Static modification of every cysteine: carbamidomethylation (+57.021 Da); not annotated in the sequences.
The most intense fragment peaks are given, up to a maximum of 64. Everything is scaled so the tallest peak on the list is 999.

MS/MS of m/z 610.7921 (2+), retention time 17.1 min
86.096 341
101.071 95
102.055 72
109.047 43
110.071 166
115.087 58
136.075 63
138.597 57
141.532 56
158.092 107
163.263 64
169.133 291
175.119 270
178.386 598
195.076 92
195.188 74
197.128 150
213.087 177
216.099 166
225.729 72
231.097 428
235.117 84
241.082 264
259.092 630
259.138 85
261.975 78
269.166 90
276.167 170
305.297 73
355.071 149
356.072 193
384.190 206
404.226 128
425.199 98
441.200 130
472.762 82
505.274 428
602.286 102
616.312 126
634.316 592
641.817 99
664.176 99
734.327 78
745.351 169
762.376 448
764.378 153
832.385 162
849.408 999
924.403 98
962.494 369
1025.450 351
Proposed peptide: EELSQETQTR (99%)
Precursor error: +1.3 ppm; Explained intensity: 61%; Backbone bonds with an ion: 8 of 9; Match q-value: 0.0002; Protein: Envoplakin (EVPL, Q92817); Location: 1669-1678; Precursor neutral mass: 1219.570 Da; Order not shown by the fragments: none
Ion assignments:
- imm(L/I), 86.096
- imm(Q), 101.071
- a1+, 102.055
- y1-NH3+, 158.092
- y1+, 175.119
- internal-SQ, 216.099
- a2+, 231.097
- b2-H2O+, 241.082
- b2+, 259.092
- y2-NH3+, 259.138
- y2+, 276.167
- y3+, 404.226
- b4-H2O+, 441.200
- y4+, 505.274
- y5-H2O+, 616.312
- y5+, 634.316
- y6-NH3+, 745.351
- y6+, 762.376
- y7-NH3+, 832.385
- y7+, 849.408
- y8+, 962.494

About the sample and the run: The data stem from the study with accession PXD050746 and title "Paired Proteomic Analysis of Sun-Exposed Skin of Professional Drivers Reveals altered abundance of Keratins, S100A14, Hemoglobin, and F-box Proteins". The sample is from Homo sapiens. Recorded for this sample: material: facial skin (microdermabrasion sample). Proteolytic enzyme: trypsin. Instrument: Orbitrap Fusion Lumos (fragmentation by HCD).